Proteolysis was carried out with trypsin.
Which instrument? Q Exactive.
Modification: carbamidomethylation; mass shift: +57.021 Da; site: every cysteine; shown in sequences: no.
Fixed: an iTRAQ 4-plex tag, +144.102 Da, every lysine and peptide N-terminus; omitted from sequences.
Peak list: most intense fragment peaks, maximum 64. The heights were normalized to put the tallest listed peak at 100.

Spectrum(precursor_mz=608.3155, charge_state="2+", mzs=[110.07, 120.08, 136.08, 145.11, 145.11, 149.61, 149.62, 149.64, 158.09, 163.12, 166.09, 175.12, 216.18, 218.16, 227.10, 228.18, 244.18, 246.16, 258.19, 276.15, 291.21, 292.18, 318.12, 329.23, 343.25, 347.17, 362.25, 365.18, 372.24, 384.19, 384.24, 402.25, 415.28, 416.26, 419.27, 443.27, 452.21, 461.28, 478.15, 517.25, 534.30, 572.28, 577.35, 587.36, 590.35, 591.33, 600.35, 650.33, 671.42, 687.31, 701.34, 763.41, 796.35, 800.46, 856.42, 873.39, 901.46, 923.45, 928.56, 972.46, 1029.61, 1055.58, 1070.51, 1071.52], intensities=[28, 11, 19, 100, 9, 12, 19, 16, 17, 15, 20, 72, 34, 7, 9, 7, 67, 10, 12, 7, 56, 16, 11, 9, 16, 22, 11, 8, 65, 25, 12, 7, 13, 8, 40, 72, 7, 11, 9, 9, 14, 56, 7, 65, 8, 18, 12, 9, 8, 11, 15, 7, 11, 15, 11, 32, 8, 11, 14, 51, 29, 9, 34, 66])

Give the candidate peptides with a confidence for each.
VVWDGNPER (confidence 0.98)

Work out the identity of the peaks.
175.12 -> y1 | 572.28 -> y5 | 687.31 -> y6 | 873.39 -> y7 | 972.46 -> y8 | 244.18 -> b1 | 343.25 -> b2 | 158.09 -> y1-17 | 384.19 -> y3-17 | 216.18 -> a1 | 145.11 -> cleaved tag